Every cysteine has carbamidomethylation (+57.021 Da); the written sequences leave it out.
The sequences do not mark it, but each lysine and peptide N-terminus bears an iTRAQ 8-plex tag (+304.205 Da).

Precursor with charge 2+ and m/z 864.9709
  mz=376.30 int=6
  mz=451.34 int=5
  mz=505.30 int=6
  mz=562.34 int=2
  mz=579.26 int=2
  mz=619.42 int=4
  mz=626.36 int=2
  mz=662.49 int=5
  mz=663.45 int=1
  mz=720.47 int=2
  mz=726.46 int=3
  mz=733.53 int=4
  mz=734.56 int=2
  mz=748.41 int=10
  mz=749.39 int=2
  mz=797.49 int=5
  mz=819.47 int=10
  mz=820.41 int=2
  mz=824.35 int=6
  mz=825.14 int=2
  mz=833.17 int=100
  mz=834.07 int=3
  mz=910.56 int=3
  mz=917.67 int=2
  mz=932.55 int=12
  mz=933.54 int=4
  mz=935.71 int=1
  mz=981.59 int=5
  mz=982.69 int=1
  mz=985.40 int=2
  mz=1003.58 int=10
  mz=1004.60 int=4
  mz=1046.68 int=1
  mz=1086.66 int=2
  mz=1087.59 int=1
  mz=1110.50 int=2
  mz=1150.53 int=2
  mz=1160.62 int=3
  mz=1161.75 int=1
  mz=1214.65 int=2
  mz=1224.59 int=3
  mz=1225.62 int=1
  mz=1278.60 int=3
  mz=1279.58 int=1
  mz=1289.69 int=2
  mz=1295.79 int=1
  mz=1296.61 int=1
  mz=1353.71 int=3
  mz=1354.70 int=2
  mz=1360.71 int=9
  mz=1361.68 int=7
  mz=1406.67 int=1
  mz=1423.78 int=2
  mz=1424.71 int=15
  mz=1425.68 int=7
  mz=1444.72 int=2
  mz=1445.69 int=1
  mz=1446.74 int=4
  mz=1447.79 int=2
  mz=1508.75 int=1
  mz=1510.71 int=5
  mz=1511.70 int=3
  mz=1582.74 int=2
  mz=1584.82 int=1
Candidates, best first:
#1 AENEALAM[+15.9949]QK, probability 0.99
Chemical formula: C59[13C]14H125N19[15N]2O24S
Calculated monoisotopic mass: 1727.9337 Da
Mass error: -3.8 ppm
Intensity explained: 33%
Cleavages seen: 9 of 9
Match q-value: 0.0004
Residues the ladder does not order: none
Marked peaks: 932.55 is b6, 819.47 is b5, 748.41 is b4, 1003.58 is b7, 376.30 is b1, 505.30 is b2, 797.49 is y4, 981.59 is y6, 451.34 is y1, 933.54 is b6 isotope, 619.42 is b3, 1004.60 is b7 isotope, 910.56 is y5, 726.46 is y3, 1353.71 is y9, 1224.59 is y8, 1278.60 is b9, 1150.53 is b8, 820.41 is b5 isotope, 562.34 is y2-NH3, 749.39 is b4 isotope, 1354.70 is y9 isotope, 982.69 is y6 isotope, 1225.62 is y8 isotope, 1279.58 is b9 isotope

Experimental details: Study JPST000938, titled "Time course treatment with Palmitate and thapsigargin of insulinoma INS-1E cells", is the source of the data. Sample organism: Rattus rattus. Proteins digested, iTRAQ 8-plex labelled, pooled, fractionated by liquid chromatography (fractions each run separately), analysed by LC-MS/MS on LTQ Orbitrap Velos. Experimental condition: material: INS-1E insulinoma cells; strain: INS-1E. The sample was digested using trypsin. Peptides were fragmented with CID and the spectra were recorded on LTQ Orbitrap Velos. Fragment m/z values are accurate only to about 0.5.